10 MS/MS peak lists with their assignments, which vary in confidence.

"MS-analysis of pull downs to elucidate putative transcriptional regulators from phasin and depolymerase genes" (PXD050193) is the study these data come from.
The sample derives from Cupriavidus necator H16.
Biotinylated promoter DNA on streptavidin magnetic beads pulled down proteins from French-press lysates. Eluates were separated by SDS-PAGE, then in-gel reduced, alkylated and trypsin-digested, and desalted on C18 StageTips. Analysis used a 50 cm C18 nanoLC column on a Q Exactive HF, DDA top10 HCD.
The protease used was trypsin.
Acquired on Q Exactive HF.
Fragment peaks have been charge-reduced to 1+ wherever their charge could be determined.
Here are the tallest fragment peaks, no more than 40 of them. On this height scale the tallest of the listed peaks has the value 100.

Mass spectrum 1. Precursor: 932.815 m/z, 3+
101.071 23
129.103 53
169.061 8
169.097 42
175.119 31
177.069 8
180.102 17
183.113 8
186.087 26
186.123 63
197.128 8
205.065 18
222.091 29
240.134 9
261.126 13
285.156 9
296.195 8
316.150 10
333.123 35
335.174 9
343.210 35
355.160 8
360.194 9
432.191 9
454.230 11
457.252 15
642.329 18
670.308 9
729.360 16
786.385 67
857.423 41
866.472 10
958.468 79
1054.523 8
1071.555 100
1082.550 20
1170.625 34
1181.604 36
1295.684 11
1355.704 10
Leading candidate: [+57.0215]-AGVKPEQVSEVIM[+15.9949]GQVLTAGSGQNPAR
Assignment confidence: medium
Explained peaks: 101.071 (a(1)); 169.097 (internal PA); 175.119 (y(1)); 177.069 (internal M[+15.9949]G-CO); 186.087 (b(2)); 205.065 (internal M[+15.9949]G); 261.126 (internal IM[+15.9949]); 285.156 (b(3)); 316.150 (internal VSE); 333.123 (internal M[+15.9949]GQ); 343.210 (y(3)); 355.160 (internal PEQ); 360.194 (internal VIM[+15.9949]); 432.191 (internal M[+15.9949]GQV); 454.230 (internal PEQV); 457.252 (y(4)); 642.329 (y(6)); 670.308 (internal PEQVSE); 729.360 (y(7)); 786.385 (y(8)); 857.423 (y(9)); 866.472 (b(8)); 958.468 (y(10)); 1054.523 (y(11)-NH3); 1071.555 (y(11)); 1082.550 (b(10)); 1170.625 (y(12)); 1355.704 (y(14))

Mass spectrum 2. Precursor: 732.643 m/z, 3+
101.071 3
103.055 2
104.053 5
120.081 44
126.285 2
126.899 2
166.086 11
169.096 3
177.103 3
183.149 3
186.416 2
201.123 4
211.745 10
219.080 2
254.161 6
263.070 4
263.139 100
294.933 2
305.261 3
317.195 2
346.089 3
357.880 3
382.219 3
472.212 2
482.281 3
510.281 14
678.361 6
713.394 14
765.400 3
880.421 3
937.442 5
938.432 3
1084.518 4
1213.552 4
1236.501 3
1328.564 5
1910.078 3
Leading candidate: RPQQPASN[+0.9840]GFEDM[+15.9949]DDDIPF
Assignment confidence: high
Bonds covered: 12 of 18
Explained peaks: 101.071 (Q immonium); 104.053 (M immonium); 120.081 (F immonium); 166.086 (y(1)); 169.096 (internal PA); 254.161 (b(2)); 263.070 (internal DM[+15.9949]); 263.139 (y(2)); 346.089 (internal DDD); 382.219 (b(3)); 482.281 (a(4)); 510.281 (b(4)); 678.361 (b(6)); 765.400 (b(7)); 880.421 (b(8)); 937.442 (b(9)); 1084.518 (b(10)); 1213.552 (b(11)); 1328.564 (b(12))

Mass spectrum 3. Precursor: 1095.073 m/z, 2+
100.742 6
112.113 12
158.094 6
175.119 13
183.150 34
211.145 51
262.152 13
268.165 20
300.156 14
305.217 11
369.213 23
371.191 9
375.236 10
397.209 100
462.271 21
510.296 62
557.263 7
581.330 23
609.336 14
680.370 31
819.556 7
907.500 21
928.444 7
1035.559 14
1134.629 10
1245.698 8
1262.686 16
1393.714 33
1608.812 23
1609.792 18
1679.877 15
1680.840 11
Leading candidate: [+26.0157]-LAGELASQMQVQNIAFSLSR
Assignment confidence: fairly high
Bonds covered: 16 of 19 | Organism: Cupriavidus necator
Explained peaks: 112.113 (a(1)); 158.094 (y(1)-NH3); 175.119 (y(1)); 183.150 (a(2)); 211.145 (b(2)); 262.152 (y(2)); 268.165 (b(3)); 300.156 (internal GEL); 369.213 (a(4)); 371.191 (internal AGEL); 375.236 (y(3)); 397.209 (b(4)); 462.271 (y(4)); 510.296 (b(5)); 581.330 (b(6)); 609.336 (y(5)); 680.370 (y(6)); 907.500 (y(8)); 1035.559 (y(9)); 1134.629 (y(10)); 1262.686 (y(11)); 1393.714 (y(12)); 1608.812 (y(14))

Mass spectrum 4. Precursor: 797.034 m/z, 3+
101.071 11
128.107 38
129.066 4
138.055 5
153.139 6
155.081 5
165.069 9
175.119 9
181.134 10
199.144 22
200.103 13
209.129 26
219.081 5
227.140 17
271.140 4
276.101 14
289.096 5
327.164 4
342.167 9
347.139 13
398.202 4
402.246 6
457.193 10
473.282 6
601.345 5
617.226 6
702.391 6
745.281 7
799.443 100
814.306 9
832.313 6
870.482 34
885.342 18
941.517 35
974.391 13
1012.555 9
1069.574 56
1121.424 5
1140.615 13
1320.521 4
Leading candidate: [+42.0106]-LADDC[+57.0215]QSAAM[+15.9949]QAGAAAPTQAGGLR
Assignment confidence: fairly high
Bonds covered: 19 of 23 | Organism: Cupriavidus necator
Explained peaks: 101.071 (Q immonium); 128.107 (a(1)); 129.066 (internal AG); 175.119 (y(1)); 199.144 (a(2)); 200.103 (internal QA); 209.129 (b(2)-H2O); 219.081 (internal AM[+15.9949]); 227.140 (b(2)); 271.140 (internal AGAA); 276.101 (internal M[+15.9949]Q); 289.096 (internal C[+57.0215]Q); 327.164 (internal PTQ); 342.167 (b(3)); 347.139 (internal AM[+15.9949]Q); 398.202 (internal APTQ); 402.246 (y(4)); 457.193 (b(4)); 473.282 (y(5)); 601.345 (y(6)); 617.226 (b(5)); 702.391 (y(7)); 745.281 (b(6)); 799.443 (y(8)); 814.306 (b(7)-H2O); 832.313 (b(7)); 870.482 (y(9)); 885.342 (b(8)-H2O); 941.517 (y(10)); 974.391 (b(9)); 1012.555 (y(11)); 1069.574 (y(12)); 1121.424 (b(10)); 1140.615 (y(13)); 1320.521 (b(12))

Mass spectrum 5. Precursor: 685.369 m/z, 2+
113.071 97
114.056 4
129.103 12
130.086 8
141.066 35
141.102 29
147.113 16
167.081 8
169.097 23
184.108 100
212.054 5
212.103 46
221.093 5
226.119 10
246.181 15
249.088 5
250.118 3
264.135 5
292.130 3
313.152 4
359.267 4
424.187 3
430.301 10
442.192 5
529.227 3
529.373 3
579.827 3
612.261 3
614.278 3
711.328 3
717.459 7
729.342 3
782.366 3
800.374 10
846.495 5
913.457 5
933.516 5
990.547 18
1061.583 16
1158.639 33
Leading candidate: [+26.0157]-NAPAGSESTVAIVK
Assignment confidence: medium
Explained peaks: 113.071 (a(1)); 129.103 (y(1)-H2O); 130.086 (y(1)-NH3); 141.066 (b(1)); 141.102 (internal AP-CO); 147.113 (y(1)); 169.097 (internal AP); 184.108 (a(2)); 212.103 (b(2)); 226.119 (internal PAG); 246.181 (y(2)); 292.130 (b(3)-NH3); 313.152 (internal PAGS); 359.267 (y(3)); 430.301 (y(4)); 442.192 (internal PAGSE); 529.227 (internal PAGSES); 529.373 (y(5)); 579.827 (y(12)++); 717.459 (y(7)); 846.495 (y(8)); 933.516 (y(9)); 990.547 (y(10)); 1061.583 (y(11)); 1158.639 (y(12))

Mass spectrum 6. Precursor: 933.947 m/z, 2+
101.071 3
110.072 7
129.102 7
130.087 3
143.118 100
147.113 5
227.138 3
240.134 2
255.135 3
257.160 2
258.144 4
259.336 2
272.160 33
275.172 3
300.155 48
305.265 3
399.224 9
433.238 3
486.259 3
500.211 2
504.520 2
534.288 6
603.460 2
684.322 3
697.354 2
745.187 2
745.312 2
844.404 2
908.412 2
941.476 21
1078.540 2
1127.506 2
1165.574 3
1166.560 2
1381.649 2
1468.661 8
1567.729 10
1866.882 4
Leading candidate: [+57.0215]-IEVSSESHPFYTGTQK
Assignment confidence: medium
Explained peaks: 101.071 (Q immonium); 110.072 (H immonium); 129.102 (y(1)-H2O); 130.087 (y(1)-NH3); 143.118 (a(1)); 147.113 (y(1)); 257.160 (y(2)-H2O); 258.144 (y(2)-NH3); 272.160 (a(2)); 275.172 (y(2)); 300.155 (b(2)); 399.224 (b(3)); 433.238 (y(4)); 486.259 (b(4)); 534.288 (y(5)); 684.322 (b(6)-H2O); 697.354 (y(6)); 844.404 (y(7)); 908.412 (b(8)-H2O); 941.476 (y(8)); 1078.540 (y(9)); 1165.574 (y(10)); 1381.649 (y(12)); 1468.661 (y(13)); 1567.729 (y(14)); 1866.882 (prec)

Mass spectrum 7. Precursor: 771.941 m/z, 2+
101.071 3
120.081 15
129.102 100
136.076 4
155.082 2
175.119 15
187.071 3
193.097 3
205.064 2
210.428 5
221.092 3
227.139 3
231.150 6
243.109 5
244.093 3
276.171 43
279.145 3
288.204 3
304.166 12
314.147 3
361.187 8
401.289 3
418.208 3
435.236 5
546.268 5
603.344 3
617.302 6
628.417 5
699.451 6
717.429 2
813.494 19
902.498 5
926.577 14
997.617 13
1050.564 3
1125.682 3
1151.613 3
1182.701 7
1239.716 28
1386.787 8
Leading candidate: [+57.0215]-VFGGQAINAGGIIIR
Assignment confidence: fairly high
Bonds covered: 12 of 14 | Organism: Cupriavidus necator
Explained peaks: 101.071 (Q immonium); 120.081 (F immonium); 129.102 (a(1)); 175.119 (y(1)); 243.109 (internal GGQ); 276.171 (a(2)); 288.204 (y(2)); 304.166 (b(2)); 314.147 (internal GGQA); 361.187 (b(3)); 401.289 (y(3)); 418.208 (b(4)); 546.268 (b(5)); 617.302 (b(6)); 628.417 (y(6)); 699.451 (y(7)); 813.494 (y(8)); 926.577 (y(9)); 997.617 (y(10)); 1125.682 (y(11)); 1182.701 (y(12)); 1239.716 (y(13)); 1386.787 (y(14))

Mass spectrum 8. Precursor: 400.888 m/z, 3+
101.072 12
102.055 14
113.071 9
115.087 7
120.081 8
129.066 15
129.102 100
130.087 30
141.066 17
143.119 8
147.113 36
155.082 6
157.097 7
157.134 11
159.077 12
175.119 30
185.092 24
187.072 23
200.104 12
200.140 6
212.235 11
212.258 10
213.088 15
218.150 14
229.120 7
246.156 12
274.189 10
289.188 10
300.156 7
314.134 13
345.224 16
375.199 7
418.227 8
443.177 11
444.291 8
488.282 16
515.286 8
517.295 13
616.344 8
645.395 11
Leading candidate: [+26.0157]-TGEEIKVEAAK
Assignment confidence: fairly high
Bonds covered: 9 of 10 | Organism: Cupriavidus necator
Explained peaks: 102.055 (E immonium); 129.102 (y(1)-H2O); 130.087 (y(1)-NH3); 147.113 (y(1)); 157.097 (a(2)); 185.092 (b(2)); 200.140 (y(2)-H2O); 218.150 (y(2)); 289.188 (y(3)); 300.156 (internal VEA); 314.134 (b(3)); 418.227 (y(4)); 443.177 (b(4)); 517.295 (y(5)); 645.395 (y(6))

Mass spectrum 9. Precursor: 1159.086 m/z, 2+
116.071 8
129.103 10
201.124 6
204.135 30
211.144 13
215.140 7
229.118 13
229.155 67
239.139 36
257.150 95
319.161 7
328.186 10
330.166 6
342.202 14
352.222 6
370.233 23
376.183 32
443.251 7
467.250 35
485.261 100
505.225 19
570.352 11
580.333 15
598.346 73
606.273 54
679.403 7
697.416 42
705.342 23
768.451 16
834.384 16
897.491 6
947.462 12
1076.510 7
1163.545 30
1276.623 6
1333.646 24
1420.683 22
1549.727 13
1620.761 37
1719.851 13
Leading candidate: [+42.0106]-TLIDLVAESGISELEVTEGDGK
Assignment confidence: fairly high
Bonds covered: 19 of 21 | Organism: Cupriavidus necator
Explained peaks: 116.071 (a(1)); 129.103 (y(1)-H2O); 201.124 (internal IS); 204.135 (y(2)); 229.118 (internal ID); 229.155 (a(2)); 239.139 (b(2)-H2O); 257.150 (b(2)); 319.161 (y(3)); 328.186 (internal DLV); 330.166 (internal ISE); 342.202 (internal LID); 352.222 (b(3)-H2O); 370.233 (b(3)); 376.183 (y(4)); 443.251 (internal ISEL); 467.250 (b(4)-H2O); 485.261 (b(4)); 505.225 (y(5)); 570.352 (a(5)); 580.333 (b(5)-H2O); 598.346 (b(5)); 606.273 (y(6)); 679.403 (b(6)-H2O); 697.416 (b(6)); 705.342 (y(7)); 768.451 (b(7)); 834.384 (y(8)); 897.491 (b(8)); 947.462 (y(9)); 1076.510 (y(10)); 1163.545 (y(11)); 1276.623 (y(12)); 1333.646 (y(13)); 1420.683 (y(14)); 1549.727 (y(15)); 1620.761 (y(16))

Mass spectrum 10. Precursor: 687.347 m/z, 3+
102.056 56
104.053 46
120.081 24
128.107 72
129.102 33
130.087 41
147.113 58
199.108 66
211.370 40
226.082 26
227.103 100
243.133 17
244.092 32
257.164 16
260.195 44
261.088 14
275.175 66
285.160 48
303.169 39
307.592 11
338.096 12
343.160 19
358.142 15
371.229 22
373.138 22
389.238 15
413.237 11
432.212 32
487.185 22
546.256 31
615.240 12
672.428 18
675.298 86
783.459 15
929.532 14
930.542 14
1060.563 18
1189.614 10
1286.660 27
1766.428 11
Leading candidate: [+42.0106]-LFENEVPEMEQGLLEIK
Assignment confidence: fairly high
Bonds covered: 12 of 16 | Organism: Cupriavidus necator
Explained peaks: 102.056 (E immonium); 104.053 (M immonium); 120.081 (F immonium); 128.107 (a(1)); 129.102 (y(1)-H2O); 130.087 (y(1)-NH3); 147.113 (y(1)); 199.108 (internal PE-CO); 226.082 (internal EN-H2O); 227.103 (internal PE); 243.133 (internal LE); 244.092 (internal EN); 260.195 (y(2)); 261.088 (internal EM); 275.175 (a(2)); 285.160 (b(2)-H2O); 303.169 (b(2)); 343.160 (internal NEV); 358.142 (internal PEM); 371.229 (y(3)-H2O); 389.238 (y(3)); 413.237 (internal GLLE); 432.212 (b(3)); 487.185 (internal PEME); 546.256 (b(4)); 615.240 (internal PEMEQ); 672.428 (y(6)); 675.298 (b(5)); 783.459 (y(7)-NH3); 929.532 (y(8)); 930.542 (y(8) M+1); 1060.563 (y(9)); 1189.614 (y(10)); 1286.660 (y(11))